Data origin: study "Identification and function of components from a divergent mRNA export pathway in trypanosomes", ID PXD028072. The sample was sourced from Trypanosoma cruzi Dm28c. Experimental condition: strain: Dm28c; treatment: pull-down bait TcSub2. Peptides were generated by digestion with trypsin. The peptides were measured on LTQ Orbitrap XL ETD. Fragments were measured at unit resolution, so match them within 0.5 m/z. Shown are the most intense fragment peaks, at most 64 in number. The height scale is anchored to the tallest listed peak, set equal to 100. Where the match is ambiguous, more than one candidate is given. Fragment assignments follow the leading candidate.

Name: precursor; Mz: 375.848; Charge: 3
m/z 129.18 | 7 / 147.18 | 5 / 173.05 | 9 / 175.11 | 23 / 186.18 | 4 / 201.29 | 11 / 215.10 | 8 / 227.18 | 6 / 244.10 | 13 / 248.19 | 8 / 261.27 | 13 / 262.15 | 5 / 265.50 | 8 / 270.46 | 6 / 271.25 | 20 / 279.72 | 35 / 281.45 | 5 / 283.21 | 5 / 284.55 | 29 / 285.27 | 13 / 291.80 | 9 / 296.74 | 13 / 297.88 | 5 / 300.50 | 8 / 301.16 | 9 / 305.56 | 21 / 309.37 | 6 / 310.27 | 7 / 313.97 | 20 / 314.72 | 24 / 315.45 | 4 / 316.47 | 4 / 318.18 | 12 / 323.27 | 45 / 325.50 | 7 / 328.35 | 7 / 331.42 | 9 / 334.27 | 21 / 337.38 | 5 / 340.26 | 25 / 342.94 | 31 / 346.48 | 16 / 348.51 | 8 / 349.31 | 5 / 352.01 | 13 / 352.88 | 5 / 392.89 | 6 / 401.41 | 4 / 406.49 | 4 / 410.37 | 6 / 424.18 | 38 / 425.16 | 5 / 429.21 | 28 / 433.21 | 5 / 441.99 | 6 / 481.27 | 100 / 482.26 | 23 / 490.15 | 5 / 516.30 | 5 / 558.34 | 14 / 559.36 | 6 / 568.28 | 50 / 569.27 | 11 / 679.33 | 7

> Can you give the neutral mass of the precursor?
It comes to 1124.522 Da, via (m/z − 1.00728) × 3.

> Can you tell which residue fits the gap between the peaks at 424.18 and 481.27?
Gap of 57.09 observed, consistent with residue mass 57.02 for glycine (G).

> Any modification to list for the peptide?
No.

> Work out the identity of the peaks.
y_4 = 481.27, y_5 = 568.28, b_6++ = 323.27, y_3 = 424.18, b_5++ = 279.72, b_7-H2O++ = 342.94, y_5++ = 284.55, b_4 = 429.21, y_6-H2O++ = 340.26, y_4 isotope = 482.26, b_5 = 558.34, y_2 = 261.27, b_7++ = 352.01, b_2 = 244.10, y_5 isotope = 569.27, b_3 = 301.16, y_6-H2O = 679.33, b_5 isotope = 559.36, y_3 isotope = 425.16, y_1 = 147.18

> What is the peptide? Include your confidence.
1. SRGQESGYNK 99%

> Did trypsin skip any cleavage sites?
Cleavage did not occur after R2; the total is 1.

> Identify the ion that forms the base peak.
The peak at m/z 481.27 is y_4: the last 4 residues (GYNK), charge 1+.

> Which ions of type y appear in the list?
y1, y2, y3, y4 and y5.

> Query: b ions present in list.
b2, b3, b4, b5, b6 and b7.